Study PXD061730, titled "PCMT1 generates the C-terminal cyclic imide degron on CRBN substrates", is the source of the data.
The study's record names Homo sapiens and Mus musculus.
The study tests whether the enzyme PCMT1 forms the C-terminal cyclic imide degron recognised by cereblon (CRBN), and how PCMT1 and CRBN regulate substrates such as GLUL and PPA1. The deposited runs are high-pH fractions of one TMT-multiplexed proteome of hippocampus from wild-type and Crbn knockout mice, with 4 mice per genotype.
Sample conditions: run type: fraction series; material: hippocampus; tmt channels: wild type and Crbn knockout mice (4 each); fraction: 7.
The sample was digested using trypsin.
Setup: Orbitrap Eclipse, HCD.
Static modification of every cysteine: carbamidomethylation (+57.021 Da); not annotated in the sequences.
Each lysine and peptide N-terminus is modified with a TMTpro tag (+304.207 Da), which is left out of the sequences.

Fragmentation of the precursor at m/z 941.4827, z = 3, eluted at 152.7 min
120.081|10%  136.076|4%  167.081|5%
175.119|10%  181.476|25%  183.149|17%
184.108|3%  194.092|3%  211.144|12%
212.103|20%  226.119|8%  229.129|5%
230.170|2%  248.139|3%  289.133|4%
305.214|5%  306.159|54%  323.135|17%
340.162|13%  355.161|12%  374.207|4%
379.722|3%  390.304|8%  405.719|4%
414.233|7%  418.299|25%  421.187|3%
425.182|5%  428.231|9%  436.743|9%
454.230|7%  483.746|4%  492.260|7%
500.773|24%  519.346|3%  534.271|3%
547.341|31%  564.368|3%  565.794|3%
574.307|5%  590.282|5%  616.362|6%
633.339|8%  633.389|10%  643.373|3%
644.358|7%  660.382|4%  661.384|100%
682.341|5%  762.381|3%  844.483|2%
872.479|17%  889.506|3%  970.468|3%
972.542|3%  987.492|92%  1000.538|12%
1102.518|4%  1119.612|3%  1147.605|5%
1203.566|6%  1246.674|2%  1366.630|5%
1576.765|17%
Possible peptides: {"IENPNQFVPLYTDPQEVLDMR": "99%"}
PTMs: only the fixed ones; Chemical formula: C120[13C]7H197N29[15N]2O39S; Calculated mass: 2821.4281 Da; Error: -0.7 ppm; Matched intensity: 79%; Backbone bonds with an ion: 17 of 20; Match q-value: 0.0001; Protein: Beta-adducin (Add2, Q9QYB8); Position in protein: 479-499; Protein's organism: Mus musculus; Precursor neutral mass: 2821.426 Da; Order not fixed by the main ion series: P4-N5, P9-L10, P14-Q15
Peak assignments: 120.081 (immonium F), 136.076 (immonium Y), 175.119 (y(1)), 183.149 (int. PL-CO), 184.108 (int. NP-CO), 211.144 (int. PL), 212.103 (int. NP), 226.119 (int. PQ), 289.133 (y(2)-NH3), 305.214 (cleaved tag), 306.159 (y(2)), 340.162 (int. PNQ), 355.161 (int. PQE), 374.207 (int. PLY), 390.304 (a(1)), 418.299 (b(1)), 421.187 (y(3)), 454.230 (int. PQEV), 519.346 (a(2)), 534.271 (y(4)), 547.341 (b(2)), 590.282 (int. PLYTD), 633.339 (y(5)), 633.389 (a(3)), 643.373 (b(3)-H2O), 644.358 (b(3)-NH3), 661.384 (b(3)), 682.341 (int. PQEVLD), 762.381 (y(6)), 844.483 (a(5)), 872.479 (b(5)), 970.468 (y(8)-NH3), 972.542 (a(6)), 987.492 (y(8)), 1000.538 (b(6)), 1102.518 (y(9)), 1119.612 (a(7)), 1147.605 (b(7)), 1203.566 (y(10)), 1246.674 (b(8)), 1366.630 (y(11)), 1576.765 (y(13))